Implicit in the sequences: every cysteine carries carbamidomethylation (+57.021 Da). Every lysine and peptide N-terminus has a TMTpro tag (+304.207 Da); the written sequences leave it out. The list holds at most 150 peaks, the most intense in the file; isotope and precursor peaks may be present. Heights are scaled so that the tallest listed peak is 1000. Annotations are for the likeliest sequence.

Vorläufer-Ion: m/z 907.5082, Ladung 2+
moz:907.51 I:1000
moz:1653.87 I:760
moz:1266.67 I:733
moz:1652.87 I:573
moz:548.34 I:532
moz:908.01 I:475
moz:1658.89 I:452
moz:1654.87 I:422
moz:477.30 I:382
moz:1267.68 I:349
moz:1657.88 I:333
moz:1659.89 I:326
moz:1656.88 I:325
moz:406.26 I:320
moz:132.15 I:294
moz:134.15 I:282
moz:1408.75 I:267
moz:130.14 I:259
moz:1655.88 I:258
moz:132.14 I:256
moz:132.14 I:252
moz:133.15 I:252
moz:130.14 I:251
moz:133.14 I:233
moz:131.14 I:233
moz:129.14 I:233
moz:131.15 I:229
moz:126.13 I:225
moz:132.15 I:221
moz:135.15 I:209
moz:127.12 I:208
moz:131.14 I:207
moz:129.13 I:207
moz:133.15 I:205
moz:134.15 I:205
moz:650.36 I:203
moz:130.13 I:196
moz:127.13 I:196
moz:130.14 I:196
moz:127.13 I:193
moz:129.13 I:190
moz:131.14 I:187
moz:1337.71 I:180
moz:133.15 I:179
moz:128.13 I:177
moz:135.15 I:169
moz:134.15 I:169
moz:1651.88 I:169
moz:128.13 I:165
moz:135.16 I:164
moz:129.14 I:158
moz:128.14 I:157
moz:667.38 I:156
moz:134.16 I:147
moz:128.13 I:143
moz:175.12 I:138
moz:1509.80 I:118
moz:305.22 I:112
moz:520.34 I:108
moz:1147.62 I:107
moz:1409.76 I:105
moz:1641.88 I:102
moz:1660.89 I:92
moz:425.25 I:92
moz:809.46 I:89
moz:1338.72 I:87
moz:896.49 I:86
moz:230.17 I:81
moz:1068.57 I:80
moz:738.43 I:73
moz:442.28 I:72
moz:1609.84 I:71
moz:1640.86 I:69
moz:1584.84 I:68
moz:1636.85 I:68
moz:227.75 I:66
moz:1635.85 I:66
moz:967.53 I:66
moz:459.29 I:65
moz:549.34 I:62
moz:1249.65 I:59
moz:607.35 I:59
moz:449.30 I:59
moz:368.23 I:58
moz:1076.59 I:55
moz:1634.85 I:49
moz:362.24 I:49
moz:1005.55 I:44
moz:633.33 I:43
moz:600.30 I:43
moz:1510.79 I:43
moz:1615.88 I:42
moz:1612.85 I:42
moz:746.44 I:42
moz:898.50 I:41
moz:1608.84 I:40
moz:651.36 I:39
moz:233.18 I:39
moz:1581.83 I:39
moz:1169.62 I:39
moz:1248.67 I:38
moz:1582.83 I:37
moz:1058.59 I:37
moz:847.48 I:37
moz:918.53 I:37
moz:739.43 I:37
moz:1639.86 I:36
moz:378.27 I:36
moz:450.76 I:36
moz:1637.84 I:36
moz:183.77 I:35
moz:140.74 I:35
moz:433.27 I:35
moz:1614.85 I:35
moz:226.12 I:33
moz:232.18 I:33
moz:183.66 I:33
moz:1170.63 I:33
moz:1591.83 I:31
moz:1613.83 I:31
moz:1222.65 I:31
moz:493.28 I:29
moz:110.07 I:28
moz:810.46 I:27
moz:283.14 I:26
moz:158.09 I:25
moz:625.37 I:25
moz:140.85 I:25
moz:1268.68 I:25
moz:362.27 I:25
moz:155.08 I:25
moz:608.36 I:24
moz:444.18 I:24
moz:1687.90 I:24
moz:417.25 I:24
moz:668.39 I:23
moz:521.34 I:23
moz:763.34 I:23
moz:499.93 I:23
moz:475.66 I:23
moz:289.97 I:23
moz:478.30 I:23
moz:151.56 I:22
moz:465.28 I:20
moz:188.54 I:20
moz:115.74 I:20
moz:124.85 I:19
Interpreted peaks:
  907.51 parent^2
  1266.67 y13
  548.34 b3
  908.01 parent^2 M+1
  477.30 b2
  1267.68 y13 M+1
  406.26 b1
  132.15 tag reporter
  134.15 tag reporter
  1408.75 y15
  130.14 tag reporter
  132.14 tag reporter
  132.14 tag reporter
  133.15 tag reporter
  130.14 tag reporter
  133.14 tag reporter
  131.14 tag reporter
  129.14 tag reporter
  131.15 tag reporter
  126.13 tag reporter
  132.15 tag reporter
  135.15 tag reporter
  127.12 tag reporter
  131.14 tag reporter
  129.13 tag reporter
  133.15 tag reporter
  134.15 tag reporter
  650.36 y6-NH3
  130.13 tag reporter
  127.13 tag reporter
  130.14 tag reporter
  127.13 tag reporter
  129.13 tag reporter
  131.14 tag reporter
  1337.71 y14
  133.15 tag reporter
  128.13 tag reporter
  135.15 tag reporter
  134.15 tag reporter
  128.13 tag reporter
  135.16 tag reporter
  129.14 tag reporter
  128.14 tag reporter
  667.38 y6
  134.16 tag reporter
  128.13 tag reporter
  175.12 y1
  1509.80 b14-NH3
  305.22 intact tag
  520.34 a3
  1147.62 b10
  1409.76 y15 M+1
  425.25 y4-NH3
  809.46 y8
  1338.72 y14 M+1
  896.49 y9
  1068.57 y11
  738.43 y7
  442.28 y4
  967.53 y10
  459.29 b2-H2O
  549.34 b3 M+1
  1249.65 y13-NH3
  449.30 a2
  368.23 y3-NH3
  1076.59 b9
  1005.55 b8
  1510.79 b14-NH3 M+1
  746.44 b5
  898.50 parent-H2O^2
  651.36 y6-NH3 M+1
  1169.62 y12
  1248.67 y13-H2O
  1058.59 b9-H2O
  847.48 b6
  918.53 b7
  739.43 y7 M+1
  378.27 a1
  226.12 internal PQ
  1170.63 y12 M+1
  493.28 internal PQGPL
  810.46 y8 M+1
  283.14 internal PQG
  158.09 y1-NH3
  1268.68 y13 M+2
  155.08 internal GP
  668.39 y6 M+1
  521.34 a3 M+1
  478.30 b2 M+1
Candidate sequences:
* TAAPTTASAAPQGPLR - secure
Mods: only the fixed ones | Calculated monoisotopic mass: 1813.0019 Da | Bonds covered: 12 of 15 | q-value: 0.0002 | Protein: E1A-binding protein p400 (EP400, Q96L91) | Organism: Homo sapiens | Residues whose order the peaks leave open: P11-Q12, G13-L15

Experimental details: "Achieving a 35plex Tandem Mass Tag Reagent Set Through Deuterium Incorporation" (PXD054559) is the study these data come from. Species: Homo sapiens. Recorded for this sample: material: cells. Cleavage enzyme: trypsin. The peptide ions were fragmented by HCD.